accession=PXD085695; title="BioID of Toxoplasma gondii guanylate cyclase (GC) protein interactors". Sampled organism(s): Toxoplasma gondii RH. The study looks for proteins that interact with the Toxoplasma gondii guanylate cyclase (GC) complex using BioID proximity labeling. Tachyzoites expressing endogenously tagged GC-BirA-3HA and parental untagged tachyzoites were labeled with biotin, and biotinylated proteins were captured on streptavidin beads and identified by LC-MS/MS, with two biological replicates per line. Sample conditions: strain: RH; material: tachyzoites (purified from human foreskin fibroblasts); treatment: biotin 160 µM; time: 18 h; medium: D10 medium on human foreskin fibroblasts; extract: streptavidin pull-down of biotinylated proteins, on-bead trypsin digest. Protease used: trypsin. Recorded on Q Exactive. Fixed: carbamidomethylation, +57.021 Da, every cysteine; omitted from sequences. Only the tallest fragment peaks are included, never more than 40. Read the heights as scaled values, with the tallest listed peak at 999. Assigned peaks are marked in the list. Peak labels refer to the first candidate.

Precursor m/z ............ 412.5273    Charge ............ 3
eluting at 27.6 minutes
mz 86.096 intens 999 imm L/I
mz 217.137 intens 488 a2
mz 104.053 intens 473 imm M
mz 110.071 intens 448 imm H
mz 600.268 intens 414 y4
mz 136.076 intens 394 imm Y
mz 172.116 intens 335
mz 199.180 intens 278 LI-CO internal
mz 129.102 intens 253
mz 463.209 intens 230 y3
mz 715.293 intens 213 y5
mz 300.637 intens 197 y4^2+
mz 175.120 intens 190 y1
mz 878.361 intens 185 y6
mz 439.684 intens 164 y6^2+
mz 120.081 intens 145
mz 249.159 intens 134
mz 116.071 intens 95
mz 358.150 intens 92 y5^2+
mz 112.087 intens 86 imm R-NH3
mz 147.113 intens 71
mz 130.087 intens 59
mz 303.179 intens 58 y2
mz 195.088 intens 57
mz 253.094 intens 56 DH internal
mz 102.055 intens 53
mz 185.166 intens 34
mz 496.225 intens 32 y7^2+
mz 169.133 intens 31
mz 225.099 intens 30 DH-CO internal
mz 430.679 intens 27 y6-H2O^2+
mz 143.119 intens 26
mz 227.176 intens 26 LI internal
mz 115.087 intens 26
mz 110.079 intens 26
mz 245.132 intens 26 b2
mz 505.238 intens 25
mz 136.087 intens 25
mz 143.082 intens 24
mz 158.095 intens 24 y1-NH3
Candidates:
* MLIYDHCQR (prob. 0.99)
Formula: C52H82N16O15S2; Calculated monoisotopic mass: 1234.5587 Da; Precursor mass error: +1.1 ppm; Explained intensity: 78%; Cleavages seen: 7 of 8; Protein match: non-specific serine/threonine protein kinase (BN1205_049920, B9QP11); Taxon: Toxoplasma gondii; Order not shown by the fragments: M1-L2